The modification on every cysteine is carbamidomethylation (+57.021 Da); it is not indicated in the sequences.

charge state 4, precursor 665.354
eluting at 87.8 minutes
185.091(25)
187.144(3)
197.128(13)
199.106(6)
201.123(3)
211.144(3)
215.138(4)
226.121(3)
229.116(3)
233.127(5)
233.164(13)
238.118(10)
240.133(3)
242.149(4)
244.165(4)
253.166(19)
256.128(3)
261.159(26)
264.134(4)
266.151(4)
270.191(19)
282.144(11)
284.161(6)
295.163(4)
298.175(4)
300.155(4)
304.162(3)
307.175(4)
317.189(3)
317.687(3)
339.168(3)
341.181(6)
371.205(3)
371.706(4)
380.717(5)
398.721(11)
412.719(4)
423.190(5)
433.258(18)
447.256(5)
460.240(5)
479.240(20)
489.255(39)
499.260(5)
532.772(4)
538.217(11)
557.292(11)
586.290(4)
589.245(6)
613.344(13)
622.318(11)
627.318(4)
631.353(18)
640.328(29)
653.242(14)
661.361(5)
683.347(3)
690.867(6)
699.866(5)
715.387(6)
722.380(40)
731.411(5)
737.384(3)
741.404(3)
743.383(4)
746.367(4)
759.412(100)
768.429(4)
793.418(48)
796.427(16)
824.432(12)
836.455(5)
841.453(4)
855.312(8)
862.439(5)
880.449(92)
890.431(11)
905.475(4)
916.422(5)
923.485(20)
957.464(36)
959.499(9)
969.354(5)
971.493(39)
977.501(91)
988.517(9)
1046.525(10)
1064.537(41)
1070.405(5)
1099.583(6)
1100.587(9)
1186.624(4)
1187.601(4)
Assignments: 759.412 -> b6, 880.449 -> y8, 977.501 -> y9, 793.418 -> y7, 1064.537 -> y10, 722.380 -> y6, 489.255 -> y9++, 971.493 -> b8, 640.328 -> internal-PDKPTT, 185.091 -> internal-SP, 270.191 -> b2, 253.166 -> b2-NH3, 631.353 -> b5, 433.258 -> b3, 613.344 -> b5-H2O, 197.128 -> internal-PV, 557.292 -> y21++++, 622.318 -> y12-NH3++, 282.144 -> internal-PTT-H2O, 1046.525 -> y10-H2O, 238.118 -> internal-PSA-H2O, 959.499 -> y9-H2O, 1099.583 -> b9, 199.106 -> internal-PT, 341.181 -> internal-PDK, 284.161 -> internal-PVS, 690.867 -> b12-H2O++, 699.866 -> b12++, 862.439 -> y8-H2O, 499.260 -> b13+++, 298.175 -> internal-TPV, 307.175 -> b5-H2O++, 295.163 -> y2, 841.453 -> b15++, 532.772 -> y10++, 300.155 -> internal-PTT, 266.151 -> internal-PVS-H2O, 741.404 -> b6-H2O, 201.123 -> internal-SL, 256.128 -> internal-PSA, 371.205 -> b6-H2O++
Assignment: LRYPTQPDKPTTPVSPSASRPSLY, probability 99%
PTMs: none
Elemental formula: C119H188N32O37
Theoretical neutral mass: 2657.3813 Da
Intensity explained: 68%
Bonds covered: 14 of 23
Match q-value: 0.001
From protein: Protein phosphatase 1 regulatory subunit 12B (Ppp1r12b, Q8BG95)
Location: 715-738
Stretches of unproven order: L1-R2, P4-T5, P7-D8, P10-T12, S19-S22, L23-Y24

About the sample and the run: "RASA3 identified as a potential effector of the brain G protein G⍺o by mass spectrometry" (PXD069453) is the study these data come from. The origin of the sample is Mus musculus. Sample conditions: material: whole brain lysate immunoprecipitate; treatment: anti-Gαo IP, GTPγS; dose: 100 µM nucleotide; extract: gel plug in-gel tryptic digest. The enzyme used for digestion was trypsin. The instrument was Q Exactive Plus.